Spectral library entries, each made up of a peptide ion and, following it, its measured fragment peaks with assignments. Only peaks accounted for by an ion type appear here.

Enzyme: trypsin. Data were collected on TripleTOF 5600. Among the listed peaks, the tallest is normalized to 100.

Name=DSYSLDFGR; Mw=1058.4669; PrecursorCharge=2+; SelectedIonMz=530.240
# m/z (Th)|I %|annotation
112.087|2|immonium R-NH3
120.083|7|immonium F
136.076|52|immonium Y
158.095|5|y1-NH3
173.129|6|internal-SL-CO
175.072|10|a2
175.120|8|y1
201.123|3|internal-SL
203.067|5|b2
215.113|6|y2-NH3
223.108|7|internal-SY-CO
229.120|2|internal-LD
232.140|5|y2
233.091|3|internal-SY-H2O
235.107|7|internal-DF-CO
251.103|5|internal-SY
263.104|2|internal-DF
298.138|2|internal-SLD-H2O
316.151|6|internal-SLD
320.123|8|internal-DFG
338.133|2|a3
348.121|12|b3-H2O
362.182|8|y3-NH3
366.131|3|b3
379.210|57|y3
429.210|5|y7 2+
435.150|6|b4-H2O
453.161|4|b4
477.214|3|y4-NH3
479.213|1|internal-YSLD
494.236|37|y4
521.236|3|prec-H2O 2+
548.234|2|b5-H2O
607.320|37|y5
676.340|3|y6-H2O
677.325|3|y6-NH3
694.351|100|y6
839.397|2|y7-H2O
857.414|30|y7
Assignment confidence: 0.99

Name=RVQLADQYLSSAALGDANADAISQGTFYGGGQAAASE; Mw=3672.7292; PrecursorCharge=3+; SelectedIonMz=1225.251
# m/z (Th)|I %|annotation
235.091|21|y2
306.130|14|y3
377.166|7|y4
448.203|8|y5
568.357|7|b5
657.848|15|b12-H2O 2+
683.384|14|b6
690.311|8|y8
702.372|34|b13 2+
747.329|36|y9
787.415|13|b15 2+
880.438|14|b17 2+
910.392|34|y10
973.003|10|b19 2+
974.502|20|b8
1057.456|15|y11
1066.023|14|b21 2+
1087.592|37|b9
1174.618|20|b10
1215.528|30|y13
1261.661|14|b11
1332.687|43|b12
1343.587|11|y14
1403.719|30|b13
1430.606|79|y15
1464.228|13|b28 2+
1516.821|49|b14
1543.676|7|y16
1614.751|10|y17
1649.272|7|b33 2+
1688.876|18|b16
1720.361|11|b35 2+
1729.747|11|y18
1914.833|11|y20
2226.150|8|b22-H2O
2244.130|38|b22
2271.013|12|y24
2459.233|16|b24
3673.736|100|prec
Assignment confidence: 0.99